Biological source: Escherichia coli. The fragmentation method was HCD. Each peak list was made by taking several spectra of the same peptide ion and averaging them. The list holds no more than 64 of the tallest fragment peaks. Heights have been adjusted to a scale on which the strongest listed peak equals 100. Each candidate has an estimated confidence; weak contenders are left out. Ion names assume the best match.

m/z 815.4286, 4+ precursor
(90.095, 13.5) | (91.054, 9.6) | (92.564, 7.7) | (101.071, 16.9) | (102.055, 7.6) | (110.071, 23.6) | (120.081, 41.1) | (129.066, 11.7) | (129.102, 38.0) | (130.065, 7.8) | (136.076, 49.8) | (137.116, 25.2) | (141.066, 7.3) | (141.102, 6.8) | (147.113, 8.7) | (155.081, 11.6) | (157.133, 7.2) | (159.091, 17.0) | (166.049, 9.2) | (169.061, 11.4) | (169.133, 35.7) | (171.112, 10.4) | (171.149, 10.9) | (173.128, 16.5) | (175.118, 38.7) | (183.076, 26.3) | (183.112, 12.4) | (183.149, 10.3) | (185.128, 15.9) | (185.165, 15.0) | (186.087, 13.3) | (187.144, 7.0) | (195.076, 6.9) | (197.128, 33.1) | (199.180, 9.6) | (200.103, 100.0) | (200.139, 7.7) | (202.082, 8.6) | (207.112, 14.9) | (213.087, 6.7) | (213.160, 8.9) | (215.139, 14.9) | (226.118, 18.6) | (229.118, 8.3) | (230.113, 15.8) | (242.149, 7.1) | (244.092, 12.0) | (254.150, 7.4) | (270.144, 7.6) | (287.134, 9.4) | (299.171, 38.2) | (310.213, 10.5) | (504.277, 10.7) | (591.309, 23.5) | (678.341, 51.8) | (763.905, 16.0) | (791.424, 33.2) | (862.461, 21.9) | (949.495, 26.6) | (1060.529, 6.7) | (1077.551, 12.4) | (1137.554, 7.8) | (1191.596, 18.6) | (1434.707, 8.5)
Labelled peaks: {"y(1) +R": 175.118, "y(4) +SIE": 504.277, "y(5) +S": 591.309, "y(6) +S": 678.341, "y(7) +L": 791.424, "y(8) +A": 862.461, "y(9) +S": 949.495, "y(10) +Q": 1077.551, "y(11) +N": 1191.596, "y(13) +N[+0.9840]K": 1434.707, "b(2) +AQ": 200.103, "b(3) +V": 299.171, "y(2)-NH3": 287.134, "y(10)-NH3": 1060.529, "b(2)-NH3": 183.076, "imm. Q": 101.071, "imm. E": 102.055}
Matches:
1. AQVINTNSLSLITQNNIN[+0.9840]KNQSALSSSIER 0.30
2. AQVINTN[+0.9840]SLSLITQNNINKNQSALSSSIER 0.15
3. AQVIN[+0.9840]TNSLSLITQNNINKNQSALSSSIER 0.15
4. AQVINTNSLSLITQN[+0.9840]NINKNQSALSSSIER 0.10
5. something unlisted 0.30
Same sequence; the site is what is uncertain.